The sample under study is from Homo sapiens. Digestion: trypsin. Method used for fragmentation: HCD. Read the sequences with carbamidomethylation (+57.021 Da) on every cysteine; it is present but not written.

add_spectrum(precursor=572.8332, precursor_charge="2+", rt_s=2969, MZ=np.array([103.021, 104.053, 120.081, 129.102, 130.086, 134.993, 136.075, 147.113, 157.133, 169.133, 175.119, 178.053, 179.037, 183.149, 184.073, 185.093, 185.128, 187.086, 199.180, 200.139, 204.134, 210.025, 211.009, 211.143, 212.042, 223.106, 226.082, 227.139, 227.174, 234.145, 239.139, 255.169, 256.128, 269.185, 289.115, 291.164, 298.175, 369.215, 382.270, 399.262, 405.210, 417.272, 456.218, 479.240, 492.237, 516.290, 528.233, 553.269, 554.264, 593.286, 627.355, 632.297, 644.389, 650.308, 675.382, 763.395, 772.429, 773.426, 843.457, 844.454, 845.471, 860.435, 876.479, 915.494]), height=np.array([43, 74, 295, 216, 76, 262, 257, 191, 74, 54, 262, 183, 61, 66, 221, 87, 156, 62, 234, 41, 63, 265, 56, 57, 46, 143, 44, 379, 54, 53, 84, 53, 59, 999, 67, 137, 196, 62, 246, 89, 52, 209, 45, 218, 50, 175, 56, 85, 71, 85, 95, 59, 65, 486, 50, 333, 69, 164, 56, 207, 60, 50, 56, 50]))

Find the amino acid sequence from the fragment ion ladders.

Charge 2+ and m/z 572.8332 put the neutral mass of the precursor at 1143.652 Da.

y ladder from the C-terminus, baseline water + proton = 19.018:
y1 147.113: +128.095 = K
y2 204.134: +57.021 = G
y3 291.164: +87.030 = S
y4 405.210: +114.046 = N
y5 492.237: +87.027 = S
y6 593.286: +101.049 = T
y7 650.308: +57.022 = G
y8 763.395: +113.087 = L/I
y9 876.479: +113.084 = L/I
What remains between the final y ion and the whole peptide (MH+)? 268.18 = a gap that this step does not resolve

b ladder as read from the N-terminus, with a proton (1.007) as the base:
b 269.185: +268.178 = a gap that this step does not resolve
b 382.270: +113.085 = L/I

So far the sequence reads <268.178>LLGTSNSGK, with masses in place of the unread parts. Mass does not tell L from I, so L stands for either.

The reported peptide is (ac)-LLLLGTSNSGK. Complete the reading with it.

- (ac)-LL: calculated 268.179, observed 268.178
Its calculated mass is 1143.650 Da, and the precursor gives 1143.652.

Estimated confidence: 0.99
Fragment matches: y1-H2O 129.102; y1-NH3 130.086; y1 147.113; y2 204.134; b2 269.185; internal-SNS 289.115; y3 291.164; b3 382.270; y4 405.210; y5 492.237; y6 593.286; y7-H2O 632.297; y7 650.308; y8 763.395; y9 876.479